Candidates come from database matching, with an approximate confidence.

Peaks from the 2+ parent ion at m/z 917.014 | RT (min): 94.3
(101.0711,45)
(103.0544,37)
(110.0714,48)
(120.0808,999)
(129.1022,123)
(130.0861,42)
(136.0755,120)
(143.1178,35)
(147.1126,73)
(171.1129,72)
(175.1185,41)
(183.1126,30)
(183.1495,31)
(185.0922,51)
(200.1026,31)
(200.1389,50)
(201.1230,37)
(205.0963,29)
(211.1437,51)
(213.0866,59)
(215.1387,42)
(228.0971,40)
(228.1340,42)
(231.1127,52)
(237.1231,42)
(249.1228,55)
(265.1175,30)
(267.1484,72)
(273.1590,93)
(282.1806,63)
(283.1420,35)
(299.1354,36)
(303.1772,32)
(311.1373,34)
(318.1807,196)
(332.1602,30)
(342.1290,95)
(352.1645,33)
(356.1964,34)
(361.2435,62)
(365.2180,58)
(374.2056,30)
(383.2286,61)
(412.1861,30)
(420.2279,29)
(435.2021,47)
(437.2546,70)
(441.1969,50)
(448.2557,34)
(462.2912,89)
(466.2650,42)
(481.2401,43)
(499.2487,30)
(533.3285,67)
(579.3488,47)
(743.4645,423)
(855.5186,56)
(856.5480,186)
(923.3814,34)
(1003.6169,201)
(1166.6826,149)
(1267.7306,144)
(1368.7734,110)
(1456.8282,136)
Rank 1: LGFFTTYFLPLATTLK
Certainty: 99%
Other contenders: n/a
Mods: none | Chemical formula: C92H137N17O22 | Calculated mass: 1832.0124 Da | Share of listed intensity explained: 70% | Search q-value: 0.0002 | Species: Mus musculus | Neutral mass: 1832.013 Da | Order taken from the database: L1-G2, P10-L11, T14-L15
Labelled peaks:
mz,ion
120.0808,imm F
743.4645,y7
1003.6169,y9
318.1807,b3
856.5480,y8
1166.6826,y10
1267.7306,y11
129.1022,y1-18
136.0755,imm Y
1368.7734,y12
462.2912,y4
147.1126,y1
171.1129,b2
533.3285,y5
282.1806,int PLA
361.2435,y3
383.2286,int PLAT
249.1228,int FT
231.1127,int FT-18
211.1437,int LP
130.0861,y1-17
215.1387,int TL
237.1231,int TY-28
143.1178,a2
283.1420,int YF-28
311.1373,int YF
352.1645,int GFF
183.1495,int LP-28
412.1861,int TYF
265.1175,int TY
205.0963,int GF

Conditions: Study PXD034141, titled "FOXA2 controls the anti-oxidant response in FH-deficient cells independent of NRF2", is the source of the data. Sample origin: Mus musculus. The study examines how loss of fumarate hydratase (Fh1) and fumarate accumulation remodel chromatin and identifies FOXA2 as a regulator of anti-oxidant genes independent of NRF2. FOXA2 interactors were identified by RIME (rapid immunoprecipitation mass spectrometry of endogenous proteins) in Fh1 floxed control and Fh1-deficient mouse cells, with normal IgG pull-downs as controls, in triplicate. Protease used: trypsin. Spectra from Q Exactive HF, fragmentation method HCD.